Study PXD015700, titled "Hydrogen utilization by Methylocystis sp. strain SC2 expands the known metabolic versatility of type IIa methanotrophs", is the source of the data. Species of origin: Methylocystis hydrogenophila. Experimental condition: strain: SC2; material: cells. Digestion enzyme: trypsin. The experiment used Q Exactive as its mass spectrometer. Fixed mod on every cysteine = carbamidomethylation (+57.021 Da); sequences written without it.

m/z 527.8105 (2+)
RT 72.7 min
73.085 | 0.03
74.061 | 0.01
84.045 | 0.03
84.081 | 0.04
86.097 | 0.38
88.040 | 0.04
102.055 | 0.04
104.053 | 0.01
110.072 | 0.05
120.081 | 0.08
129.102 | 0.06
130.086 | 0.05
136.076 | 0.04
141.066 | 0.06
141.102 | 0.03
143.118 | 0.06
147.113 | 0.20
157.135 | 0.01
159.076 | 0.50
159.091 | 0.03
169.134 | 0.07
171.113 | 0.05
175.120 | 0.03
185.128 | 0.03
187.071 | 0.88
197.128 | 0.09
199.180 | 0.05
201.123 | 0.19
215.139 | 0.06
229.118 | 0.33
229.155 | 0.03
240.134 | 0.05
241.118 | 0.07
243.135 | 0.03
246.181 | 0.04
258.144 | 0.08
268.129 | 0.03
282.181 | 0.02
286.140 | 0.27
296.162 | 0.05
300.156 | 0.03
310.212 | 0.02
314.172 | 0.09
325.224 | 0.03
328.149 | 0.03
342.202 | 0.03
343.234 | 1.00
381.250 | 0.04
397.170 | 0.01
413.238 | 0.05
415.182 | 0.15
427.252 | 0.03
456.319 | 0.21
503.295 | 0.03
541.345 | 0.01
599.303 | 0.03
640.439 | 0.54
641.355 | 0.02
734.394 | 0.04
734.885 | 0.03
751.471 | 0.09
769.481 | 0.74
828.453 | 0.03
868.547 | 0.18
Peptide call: DAVEIALPVK
Match probability: 99%
Mods: none
Precursor error: -0.5 ppm
Bonds covered: 7 of 9
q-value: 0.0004
Annotation:
73.085 | 0.03 unknown
74.061 | 0.01 unknown
84.045 | 0.03 E-H2O immonium
84.081 | 0.04 K-NH3 immonium
86.097 | 0.38 L/I immonium
88.040 | 0.04 a1
102.055 | 0.04 E immonium
104.053 | 0.01 unknown
110.072 | 0.05 unknown
120.081 | 0.08 unknown
129.102 | 0.06 y1-H2O
130.086 | 0.05 y1-NH3
136.076 | 0.04 unknown
141.066 | 0.06 unknown
141.102 | 0.03 unknown
143.118 | 0.06 int. AV-CO
147.113 | 0.20 y1
157.135 | 0.01 int. IA-CO
159.076 | 0.50 a2
159.091 | 0.03 unknown
169.134 | 0.07 int. PV-CO
171.113 | 0.05 int. AV
175.120 | 0.03 unknown
185.128 | 0.03 int. IA
187.071 | 0.88 b2
197.128 | 0.09 int. PV
199.180 | 0.05 unknown
201.123 | 0.19 int. VE-CO
215.139 | 0.06 int. EI-CO
229.118 | 0.33 int. VE
229.155 | 0.03 y2-NH3
240.134 | 0.05 unknown
241.118 | 0.07 unknown
243.135 | 0.03 int. EI
246.181 | 0.04 y2
258.144 | 0.08 a3
268.129 | 0.03 b3-H2O
282.181 | 0.02 int. ALP
286.140 | 0.27 b3
296.162 | 0.05 int. EIA-H2O
300.156 | 0.03 int. AVE
310.212 | 0.02 int. LPV
314.172 | 0.09 int. EIA
325.224 | 0.03 y3-H2O
328.149 | 0.03 unknown
342.202 | 0.03 int. VEI
343.234 | 1.00 y3
381.250 | 0.04 int. ALPV
397.170 | 0.01 b4-H2O
413.238 | 0.05 int. AVEI
415.182 | 0.15 b4
427.252 | 0.03 int. EIAL
456.319 | 0.21 y4
503.295 | 0.03 unknown
541.345 | 0.01 unknown
599.303 | 0.03 b6
640.439 | 0.54 y6
641.355 | 0.02 unknown
734.394 | 0.04 unknown
734.885 | 0.03 unknown
751.471 | 0.09 y7-H2O
769.481 | 0.74 y7
828.453 | 0.03 unknown
868.547 | 0.18 y8